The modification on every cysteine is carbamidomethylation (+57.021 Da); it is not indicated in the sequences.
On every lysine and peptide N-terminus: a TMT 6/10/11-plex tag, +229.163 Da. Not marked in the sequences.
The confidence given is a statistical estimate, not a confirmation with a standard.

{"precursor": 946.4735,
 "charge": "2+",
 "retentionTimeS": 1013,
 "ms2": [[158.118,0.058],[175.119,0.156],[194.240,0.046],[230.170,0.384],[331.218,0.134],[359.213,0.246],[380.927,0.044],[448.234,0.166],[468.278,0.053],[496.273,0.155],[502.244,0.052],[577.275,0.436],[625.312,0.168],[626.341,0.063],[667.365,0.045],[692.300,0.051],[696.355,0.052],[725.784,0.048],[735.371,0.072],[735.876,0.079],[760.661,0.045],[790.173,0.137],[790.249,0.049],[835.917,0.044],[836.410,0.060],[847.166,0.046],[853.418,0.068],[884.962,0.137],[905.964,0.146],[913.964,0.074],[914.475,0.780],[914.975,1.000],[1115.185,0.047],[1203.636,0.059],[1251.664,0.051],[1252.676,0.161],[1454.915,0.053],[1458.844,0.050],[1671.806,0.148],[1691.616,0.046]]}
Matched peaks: 175.119 = y1, 230.170 = tag ion, 331.218 = a1, 359.213 = b1, 448.234 = y3, 468.278 = a2, 496.273 = b2, 577.275 = y4, 625.312 = b3, 692.300 = y5, 696.355 = b4, 914.475 = p-CH4SO++, 914.975 = p-CH4SO++ isotope, 1203.636 = y8-CH4SO
Sequence: EHEAM[Oxidation]KDELCR
Posterior probability: 99%
Other candidates: none found
Chemical formula: C72[13C]8H132N20[15N]2O26S2
Calculated monoisotopic mass: 1890.9334 Da
Mass error: -0.5 ppm
Backbone bonds with an ion: 8 of 10
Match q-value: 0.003
Protein: Microfibrillar-associated protein 5 (Mfap5, Q9QZJ6)
Organism: Mus musculus
Order not fixed by the main ion series: M5-K6, L9-C10

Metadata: The sample material stems from Mus musculus. The sample: strain: C57BL/6 background; material: tibialis anterior muscle; health: mixed: healthy and Duchenne muscular dystrophy models; multiplexed genotypes: wild type, mdx, mdx52 (3 mice each); fraction: IEF fraction 67. The protease here was trypsin. Spectra were recorded on Q Exactive using HCD fragmentation.